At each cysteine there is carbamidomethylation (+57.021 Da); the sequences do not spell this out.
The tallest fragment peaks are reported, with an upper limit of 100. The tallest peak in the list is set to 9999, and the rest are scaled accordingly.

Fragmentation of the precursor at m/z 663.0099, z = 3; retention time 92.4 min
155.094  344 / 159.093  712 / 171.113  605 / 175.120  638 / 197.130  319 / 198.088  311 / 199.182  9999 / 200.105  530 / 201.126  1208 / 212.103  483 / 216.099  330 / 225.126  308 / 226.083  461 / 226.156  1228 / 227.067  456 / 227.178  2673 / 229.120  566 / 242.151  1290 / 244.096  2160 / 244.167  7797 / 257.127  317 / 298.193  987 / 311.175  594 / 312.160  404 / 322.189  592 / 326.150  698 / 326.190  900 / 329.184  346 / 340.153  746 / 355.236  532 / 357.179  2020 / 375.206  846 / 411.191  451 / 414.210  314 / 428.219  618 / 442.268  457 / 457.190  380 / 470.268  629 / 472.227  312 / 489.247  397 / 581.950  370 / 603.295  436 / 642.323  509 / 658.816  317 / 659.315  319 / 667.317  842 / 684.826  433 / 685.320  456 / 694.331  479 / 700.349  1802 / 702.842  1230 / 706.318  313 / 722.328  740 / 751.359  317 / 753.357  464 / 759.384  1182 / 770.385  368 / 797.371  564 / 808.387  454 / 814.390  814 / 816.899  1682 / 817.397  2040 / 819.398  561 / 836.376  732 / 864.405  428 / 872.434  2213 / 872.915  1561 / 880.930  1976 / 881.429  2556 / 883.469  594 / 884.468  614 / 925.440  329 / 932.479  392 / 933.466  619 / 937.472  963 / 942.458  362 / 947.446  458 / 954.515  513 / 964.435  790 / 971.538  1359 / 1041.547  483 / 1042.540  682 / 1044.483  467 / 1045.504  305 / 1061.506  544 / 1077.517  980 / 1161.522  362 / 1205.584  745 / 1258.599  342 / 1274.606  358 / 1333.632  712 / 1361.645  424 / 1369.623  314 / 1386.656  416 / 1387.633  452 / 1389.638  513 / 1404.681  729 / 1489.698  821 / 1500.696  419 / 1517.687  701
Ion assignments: no assignments
Possible peptides: not identified
Neutral mass: 1986.008 Da

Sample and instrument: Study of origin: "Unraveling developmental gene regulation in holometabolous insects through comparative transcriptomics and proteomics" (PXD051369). Organism: Bombyx mori. Sample conditions: material: whole animal; time: egg, freshly laid (white); stage: egg. The protein sample was treated with trypsin for digestion. MS2 spectra: HCD, acquired on Orbitrap Exploris 480.